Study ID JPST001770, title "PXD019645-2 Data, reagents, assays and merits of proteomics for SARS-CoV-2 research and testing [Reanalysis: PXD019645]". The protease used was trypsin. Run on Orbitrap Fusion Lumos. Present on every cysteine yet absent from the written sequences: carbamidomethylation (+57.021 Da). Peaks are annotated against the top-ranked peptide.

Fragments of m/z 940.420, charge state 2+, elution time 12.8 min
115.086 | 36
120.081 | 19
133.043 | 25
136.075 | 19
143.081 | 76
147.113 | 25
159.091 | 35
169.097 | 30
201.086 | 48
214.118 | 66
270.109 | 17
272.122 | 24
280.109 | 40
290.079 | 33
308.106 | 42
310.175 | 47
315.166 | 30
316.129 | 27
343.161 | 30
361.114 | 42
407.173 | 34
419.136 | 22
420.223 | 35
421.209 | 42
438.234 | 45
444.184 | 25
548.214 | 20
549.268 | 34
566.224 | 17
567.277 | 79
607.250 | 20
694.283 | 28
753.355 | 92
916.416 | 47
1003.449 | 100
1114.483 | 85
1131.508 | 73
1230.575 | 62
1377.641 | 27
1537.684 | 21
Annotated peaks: {"147.113": "y(1) +K", "310.175": "y(2) +Y", "438.234": "y(3) +Q", "567.277": "y(4) +E", "753.355": "y(5) +W", "916.416": "y(6) +Y", "1003.449": "y(7) +S", "1131.508": "y(8) +Q", "1230.575": "y(9) +V", "1377.641": "y(10) +F", "1537.684": "y(11) +C", "143.081": "b(2) +AA", "214.118": "b(3) +A", "343.161": "b(4) +E", "420.223": "y(3)-H2O", "421.209": "y(3)-NH3", "549.268": "y(4)-H2O", "1114.483": "y(8)-NH3", "115.086": "a(2)", "315.166": "a(4)", "201.086": "AE internal", "272.122": "AAE internal", "280.109": "CF-CO internal", "290.079": "EC internal", "308.106": "CF internal", "316.129": "WE internal", "407.173": "CFV internal", "444.184": "WEQ internal", "566.224": "SYWE internal", "607.250": "YWEQ internal", "120.081": "Imm-F", "133.043": "Imm-C(cam)", "136.075": "Imm-Y", "159.091": "Imm-W"}
Leading candidate: AAAECFVQSYWEQYK - 99%
PTMs: only the fixed ones
Molecular formula: C86H118N20O26S
Theoretical neutral mass: 1878.8247 Da
Matched intensity: 90%
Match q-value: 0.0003